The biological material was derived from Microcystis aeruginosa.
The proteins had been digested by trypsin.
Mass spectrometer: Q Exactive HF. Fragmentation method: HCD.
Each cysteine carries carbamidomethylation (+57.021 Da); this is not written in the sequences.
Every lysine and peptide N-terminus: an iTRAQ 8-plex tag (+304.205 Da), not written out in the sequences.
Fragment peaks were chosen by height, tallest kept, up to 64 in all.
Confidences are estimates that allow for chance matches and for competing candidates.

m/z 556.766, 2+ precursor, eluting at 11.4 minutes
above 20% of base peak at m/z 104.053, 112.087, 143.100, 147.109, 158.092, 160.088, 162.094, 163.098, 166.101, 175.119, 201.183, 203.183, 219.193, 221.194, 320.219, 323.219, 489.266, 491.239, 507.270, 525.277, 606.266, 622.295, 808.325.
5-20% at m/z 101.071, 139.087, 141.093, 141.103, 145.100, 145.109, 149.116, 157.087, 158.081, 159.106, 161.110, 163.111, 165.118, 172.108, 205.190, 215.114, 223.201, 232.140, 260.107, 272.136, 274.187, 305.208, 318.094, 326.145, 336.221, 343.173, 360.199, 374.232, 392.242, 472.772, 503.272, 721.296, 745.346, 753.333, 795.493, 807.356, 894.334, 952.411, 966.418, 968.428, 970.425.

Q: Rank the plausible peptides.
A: SDDMQGR
Estimated probability: 0.99

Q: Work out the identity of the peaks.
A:
ion	m/z
y1+	175.119
y2+	232.140
y3+	360.199
y4+	491.239
y5+	606.266
y6+	721.296
b1+	392.242
b2+	507.270
b3+	622.295
b4+	753.333
y1-NH3+	158.092
y2-NH3+	215.114
y3-NH3+	343.173
b2-H2O+	489.266
imm(Q)	101.071
imm(M)	104.053
imm(R-NH3)	112.087